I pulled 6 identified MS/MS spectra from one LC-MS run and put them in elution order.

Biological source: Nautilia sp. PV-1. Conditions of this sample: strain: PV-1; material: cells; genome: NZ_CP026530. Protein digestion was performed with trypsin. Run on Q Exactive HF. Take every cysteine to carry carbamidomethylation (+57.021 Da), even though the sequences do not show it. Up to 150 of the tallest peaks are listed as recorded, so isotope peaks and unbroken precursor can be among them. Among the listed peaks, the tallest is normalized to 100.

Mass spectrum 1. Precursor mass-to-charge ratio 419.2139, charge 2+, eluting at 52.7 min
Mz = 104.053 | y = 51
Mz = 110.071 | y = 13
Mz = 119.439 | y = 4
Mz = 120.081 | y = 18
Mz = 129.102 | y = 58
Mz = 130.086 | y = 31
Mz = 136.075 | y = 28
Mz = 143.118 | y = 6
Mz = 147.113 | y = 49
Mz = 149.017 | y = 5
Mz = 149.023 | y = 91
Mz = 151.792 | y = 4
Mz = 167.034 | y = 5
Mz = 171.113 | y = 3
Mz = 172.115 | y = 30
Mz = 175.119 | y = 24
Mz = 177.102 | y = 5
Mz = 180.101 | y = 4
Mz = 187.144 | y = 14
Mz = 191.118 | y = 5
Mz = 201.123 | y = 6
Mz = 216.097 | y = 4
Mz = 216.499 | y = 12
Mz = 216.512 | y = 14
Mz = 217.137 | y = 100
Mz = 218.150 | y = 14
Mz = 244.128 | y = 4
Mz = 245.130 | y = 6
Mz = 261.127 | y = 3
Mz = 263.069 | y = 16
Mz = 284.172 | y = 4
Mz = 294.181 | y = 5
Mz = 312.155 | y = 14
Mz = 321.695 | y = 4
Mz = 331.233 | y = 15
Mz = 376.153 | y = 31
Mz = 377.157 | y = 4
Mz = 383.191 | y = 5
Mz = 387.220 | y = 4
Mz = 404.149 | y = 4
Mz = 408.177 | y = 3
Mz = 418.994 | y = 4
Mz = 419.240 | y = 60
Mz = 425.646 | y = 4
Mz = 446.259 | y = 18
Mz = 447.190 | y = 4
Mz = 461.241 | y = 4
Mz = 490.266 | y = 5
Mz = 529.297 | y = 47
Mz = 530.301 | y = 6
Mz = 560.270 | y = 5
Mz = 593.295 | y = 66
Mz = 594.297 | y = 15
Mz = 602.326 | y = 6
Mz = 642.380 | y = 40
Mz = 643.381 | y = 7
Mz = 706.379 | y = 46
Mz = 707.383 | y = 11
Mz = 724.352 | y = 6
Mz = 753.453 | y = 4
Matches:
1. MLM[+15.9949]DLAK - 99%
Peak identities: imm M 104.05, y1-H2O 129.10, y1-NH3 130.09, y1 147.11, y2-NH3 201.12, a2 217.14, y2 218.15, b2 245.13, int LM[+15.9949] 261.13, int M[+15.9949]D 263.07, y3 331.23, int LM[+15.9949]D 376.15, int LM[+15.9949]D 13C 377.16, y4 446.26, int M[+15.9949]DLA 447.19, y5-CH4SO 529.30, y5-CH4SO 13C 530.30, y5 593.30, y5 13C 594.30, y6-CH4SO 642.38, y6-CH4SO 13C 643.38, y6 706.38, y6 13C 707.38

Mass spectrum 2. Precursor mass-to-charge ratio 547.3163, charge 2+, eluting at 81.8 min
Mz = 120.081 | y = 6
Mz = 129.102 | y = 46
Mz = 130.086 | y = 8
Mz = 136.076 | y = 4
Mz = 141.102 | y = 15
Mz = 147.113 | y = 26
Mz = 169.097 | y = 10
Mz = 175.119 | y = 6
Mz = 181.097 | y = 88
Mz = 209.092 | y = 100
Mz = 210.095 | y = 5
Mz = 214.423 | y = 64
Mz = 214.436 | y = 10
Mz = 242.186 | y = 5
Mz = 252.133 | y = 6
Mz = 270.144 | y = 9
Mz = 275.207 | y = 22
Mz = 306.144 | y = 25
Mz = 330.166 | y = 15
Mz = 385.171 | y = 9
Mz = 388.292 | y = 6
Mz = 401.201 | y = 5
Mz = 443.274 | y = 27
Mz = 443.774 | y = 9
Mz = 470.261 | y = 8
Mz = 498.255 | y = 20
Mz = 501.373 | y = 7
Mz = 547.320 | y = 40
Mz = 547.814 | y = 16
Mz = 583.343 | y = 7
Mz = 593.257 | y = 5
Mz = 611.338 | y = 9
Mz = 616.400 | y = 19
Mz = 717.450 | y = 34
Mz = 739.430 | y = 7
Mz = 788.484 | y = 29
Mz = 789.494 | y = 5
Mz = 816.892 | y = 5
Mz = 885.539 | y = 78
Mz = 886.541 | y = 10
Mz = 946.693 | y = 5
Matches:
1. [-17.0265]-QPPATDLLKK - 99%
Peak identities: y1-H2O 129.10, y1-NH3 130.09, int PA-CO 141.10, y1 147.11, int PA 169.10, a2 181.10, b2 209.09, b2 13C 210.10, int LK 242.19, int PAT-H2O 252.13, int PAT 270.14, y2 275.21, b3 306.14, int TDL 330.17, int PATD 385.17, y3 388.29, int ATDL 401.20, y8++ 443.27, y8++ 13C 443.77, int PATDL 498.26, y4 501.37, b6 593.26, int PATDLL 611.34, y5 616.40, y6 717.45, y7 788.48, y7 13C 789.49, y8 885.54, y8 13C 886.54

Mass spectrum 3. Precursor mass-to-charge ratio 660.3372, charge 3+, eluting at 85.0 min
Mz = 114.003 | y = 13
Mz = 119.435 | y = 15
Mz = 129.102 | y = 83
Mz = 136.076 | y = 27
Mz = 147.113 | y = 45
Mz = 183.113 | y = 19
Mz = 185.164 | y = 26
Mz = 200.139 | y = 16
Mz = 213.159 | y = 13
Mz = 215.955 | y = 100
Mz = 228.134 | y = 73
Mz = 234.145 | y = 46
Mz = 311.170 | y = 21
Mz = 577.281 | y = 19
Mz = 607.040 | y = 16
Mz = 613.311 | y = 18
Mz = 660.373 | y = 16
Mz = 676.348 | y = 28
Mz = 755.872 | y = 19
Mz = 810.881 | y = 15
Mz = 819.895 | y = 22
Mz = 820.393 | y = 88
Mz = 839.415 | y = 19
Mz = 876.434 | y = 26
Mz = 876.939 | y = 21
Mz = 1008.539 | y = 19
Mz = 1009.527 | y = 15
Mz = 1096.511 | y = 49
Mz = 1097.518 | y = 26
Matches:
1. GAVIEGEVKDAAYVDEVSK - 90%
Peak identities: y1-H2O 129.10, imm Y 136.08, y1 147.11, int VI-CO 185.16, a3 200.14, int VI 213.16, b3 228.13, y2 234.15, y5 577.28, y6 676.35, y15-H2O++ 810.88, y15++ 819.90, y7 839.42, y16++ 876.43, y16++ 13C 876.94, y10 1096.51, y10 13C 1097.52

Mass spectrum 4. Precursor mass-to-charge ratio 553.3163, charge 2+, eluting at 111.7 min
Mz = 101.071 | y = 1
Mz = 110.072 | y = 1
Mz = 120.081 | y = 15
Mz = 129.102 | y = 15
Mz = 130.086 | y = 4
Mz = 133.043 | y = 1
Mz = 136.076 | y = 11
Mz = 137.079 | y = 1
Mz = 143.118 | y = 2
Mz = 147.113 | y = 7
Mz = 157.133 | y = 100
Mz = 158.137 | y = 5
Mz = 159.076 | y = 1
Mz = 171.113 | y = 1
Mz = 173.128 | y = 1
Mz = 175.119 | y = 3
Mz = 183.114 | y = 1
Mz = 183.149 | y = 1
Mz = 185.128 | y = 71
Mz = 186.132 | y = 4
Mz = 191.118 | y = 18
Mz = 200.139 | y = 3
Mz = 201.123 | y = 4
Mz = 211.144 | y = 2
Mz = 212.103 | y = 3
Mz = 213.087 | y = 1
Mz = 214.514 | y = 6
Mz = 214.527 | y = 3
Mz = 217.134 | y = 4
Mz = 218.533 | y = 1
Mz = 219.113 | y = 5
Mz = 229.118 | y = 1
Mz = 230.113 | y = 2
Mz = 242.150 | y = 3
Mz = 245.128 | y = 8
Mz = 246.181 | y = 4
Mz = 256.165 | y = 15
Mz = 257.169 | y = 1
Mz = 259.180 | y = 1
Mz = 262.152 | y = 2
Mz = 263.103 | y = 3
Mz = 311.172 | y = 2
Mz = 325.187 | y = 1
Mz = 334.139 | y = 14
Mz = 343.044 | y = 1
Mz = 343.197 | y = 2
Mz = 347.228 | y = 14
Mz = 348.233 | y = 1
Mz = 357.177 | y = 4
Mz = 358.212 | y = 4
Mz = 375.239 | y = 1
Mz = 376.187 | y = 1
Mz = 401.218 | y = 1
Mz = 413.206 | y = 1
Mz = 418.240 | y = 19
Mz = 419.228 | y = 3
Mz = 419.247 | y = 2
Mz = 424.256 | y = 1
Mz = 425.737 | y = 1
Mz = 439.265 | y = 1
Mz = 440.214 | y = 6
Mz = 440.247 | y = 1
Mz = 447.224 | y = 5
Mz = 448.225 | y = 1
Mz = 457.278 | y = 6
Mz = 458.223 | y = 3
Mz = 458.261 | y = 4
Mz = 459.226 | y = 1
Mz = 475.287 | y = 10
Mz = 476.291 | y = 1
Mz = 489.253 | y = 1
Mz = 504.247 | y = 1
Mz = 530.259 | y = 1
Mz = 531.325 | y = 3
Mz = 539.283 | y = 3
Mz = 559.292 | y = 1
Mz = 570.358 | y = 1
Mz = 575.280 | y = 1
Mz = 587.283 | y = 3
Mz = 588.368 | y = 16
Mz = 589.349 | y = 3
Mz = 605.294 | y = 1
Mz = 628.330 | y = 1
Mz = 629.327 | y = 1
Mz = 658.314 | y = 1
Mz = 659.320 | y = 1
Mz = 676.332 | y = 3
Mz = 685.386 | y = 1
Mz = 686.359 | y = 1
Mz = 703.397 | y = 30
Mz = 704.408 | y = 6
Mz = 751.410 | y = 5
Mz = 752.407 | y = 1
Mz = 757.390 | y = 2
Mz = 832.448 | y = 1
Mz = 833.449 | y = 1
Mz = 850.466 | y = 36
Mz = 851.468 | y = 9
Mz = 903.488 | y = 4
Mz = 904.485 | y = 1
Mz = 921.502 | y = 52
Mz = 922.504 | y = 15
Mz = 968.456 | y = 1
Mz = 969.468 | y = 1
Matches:
1. ALAFDIQTVK - 99%
Peak identities: imm Q 101.07, imm F 120.08, y1-H2O 129.10, y1-NH3 130.09, y1 147.11, a2 157.13, a2 13C 158.14, int TV-CO 173.13, int TV-H2O 183.11, b2 185.13, b2 13C 186.13, int AF-CO 191.12, int TV 201.12, int QT-H2O 212.10, int AF 219.11, int DI 229.12, int QT 230.11, int IQ 242.15, y2 246.18, b3 256.17, b3 13C 257.17, int FD 263.10, int AFD 334.14, y6-H2O++ 343.20, y3 347.23, y3 13C 348.23, int DIQ 357.18, int FDI 376.19, y7++ 425.74, int LAFD 447.22, int LAFD 13C 448.23, y4-H2O 457.28, int DIQT 458.22, y4-NH3 458.26, int DIQT 13C 459.23, y4 475.29, y4 13C 476.29, int FDIQ 504.25, y5-H2O 570.36, y5 588.37, y6-H2O 685.39, y6 703.40, y7-H2O 832.45, y7-H2O 13C 833.45, y7 850.47, y7 13C 851.47, y8-H2O 903.49, y8-H2O 13C 904.49, y8 921.50, y8 13C 922.50

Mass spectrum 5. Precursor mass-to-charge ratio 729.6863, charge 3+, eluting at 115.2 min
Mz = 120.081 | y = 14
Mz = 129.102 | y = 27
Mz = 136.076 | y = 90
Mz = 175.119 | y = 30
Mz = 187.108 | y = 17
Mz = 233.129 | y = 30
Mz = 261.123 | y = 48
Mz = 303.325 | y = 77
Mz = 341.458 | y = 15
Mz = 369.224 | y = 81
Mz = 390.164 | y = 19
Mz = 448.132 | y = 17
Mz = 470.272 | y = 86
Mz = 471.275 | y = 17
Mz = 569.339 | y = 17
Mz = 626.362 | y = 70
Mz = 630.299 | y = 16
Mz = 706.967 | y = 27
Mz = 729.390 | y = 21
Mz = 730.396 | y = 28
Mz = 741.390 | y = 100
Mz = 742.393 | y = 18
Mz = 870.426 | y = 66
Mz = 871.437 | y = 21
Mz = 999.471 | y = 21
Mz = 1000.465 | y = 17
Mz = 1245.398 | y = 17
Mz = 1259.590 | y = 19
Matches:
1. LGVDVESVEPYEEDGVTPPR - 90%
Peak identities: imm Y 136.08, y1 175.12, int SV 187.11, int PY-CO 233.13, int PY 261.12, y3 369.22, int EPY 390.16, y4 470.27, y4 13C 471.28, y5 569.34, y6 626.36, y11++ 630.30, y7 741.39, y7 13C 742.39, y8 870.43, y8 13C 871.44, y9 999.47, y9 13C 1000.47, y11 1259.59

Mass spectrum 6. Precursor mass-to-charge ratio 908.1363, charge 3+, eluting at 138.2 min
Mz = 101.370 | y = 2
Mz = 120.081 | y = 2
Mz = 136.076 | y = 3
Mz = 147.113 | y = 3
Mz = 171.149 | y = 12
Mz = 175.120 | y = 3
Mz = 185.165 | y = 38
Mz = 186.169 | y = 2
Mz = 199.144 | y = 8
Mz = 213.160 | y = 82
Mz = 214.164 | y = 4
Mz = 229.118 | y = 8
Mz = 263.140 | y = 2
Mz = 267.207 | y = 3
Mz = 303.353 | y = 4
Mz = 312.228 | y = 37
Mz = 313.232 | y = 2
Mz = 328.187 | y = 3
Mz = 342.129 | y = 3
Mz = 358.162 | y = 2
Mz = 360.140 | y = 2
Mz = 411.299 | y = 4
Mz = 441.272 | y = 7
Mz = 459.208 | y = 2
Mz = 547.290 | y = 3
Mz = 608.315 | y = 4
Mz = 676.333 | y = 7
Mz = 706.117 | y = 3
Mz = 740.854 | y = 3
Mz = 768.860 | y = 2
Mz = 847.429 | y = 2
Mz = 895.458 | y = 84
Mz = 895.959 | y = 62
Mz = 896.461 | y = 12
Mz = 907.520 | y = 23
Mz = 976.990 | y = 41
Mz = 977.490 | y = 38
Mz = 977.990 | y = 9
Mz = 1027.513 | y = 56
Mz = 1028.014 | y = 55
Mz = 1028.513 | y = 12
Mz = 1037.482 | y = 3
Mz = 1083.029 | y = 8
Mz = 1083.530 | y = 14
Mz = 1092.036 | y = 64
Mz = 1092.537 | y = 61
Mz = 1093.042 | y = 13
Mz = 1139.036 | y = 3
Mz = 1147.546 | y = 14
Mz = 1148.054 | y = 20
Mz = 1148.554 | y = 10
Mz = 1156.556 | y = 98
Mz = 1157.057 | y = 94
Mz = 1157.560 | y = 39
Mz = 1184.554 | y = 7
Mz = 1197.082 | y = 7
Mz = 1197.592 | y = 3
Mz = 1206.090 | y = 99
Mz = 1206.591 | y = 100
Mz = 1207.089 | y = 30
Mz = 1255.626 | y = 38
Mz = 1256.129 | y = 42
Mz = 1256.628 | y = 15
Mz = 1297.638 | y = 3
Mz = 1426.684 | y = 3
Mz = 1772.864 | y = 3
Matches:
1. VLVVEETYPVIEEEIRSENVYGR - 99%
Peak identities: imm Y 136.08, int VV-CO 171.15, y1 175.12, a2 185.17, a2 13C 186.17, int VV 199.14, b2 213.16, b2 13C 214.16, int VE 229.12, int VY 263.14, b3 312.23, b3 13C 313.23, int VVE 328.19, int EET-H2O 342.13, int VEE 358.16, int EET 360.14, b4 411.30, int LVVE 441.27, int VEET 459.21, y9++ 547.29, y5 608.32, y11++ 676.33, y12++ 740.85, y15++ 895.46, y15++ 13C 895.96, y15++ 13C2 896.46, y16++ 976.99, y16++ 13C 977.49, y16++ 13C2 977.99, y17++ 1027.51, y17++ 13C 1028.01, y17++ 13C2 1028.51, y18-H2O++ 1083.03, y18-NH3++ 1083.53, y18++ 1092.04, y18++ 13C 1092.54, y18++ 13C2 1093.04, y19-H2O++ 1147.55, y19-H2O++ 13C 1148.05, y19-H2O++ 13C2 1148.55, y19++ 1156.56, y19++ 13C 1157.06, y19++ 13C2 1157.56, y20-H2O++ 1197.08, y20-H2O++ 13C 1197.59, y20++ 1206.09, y20++ 13C 1206.59, y20++ 13C2 1207.09, y21++ 1255.63, y21++ 13C 1256.13, y21++ 13C2 1256.63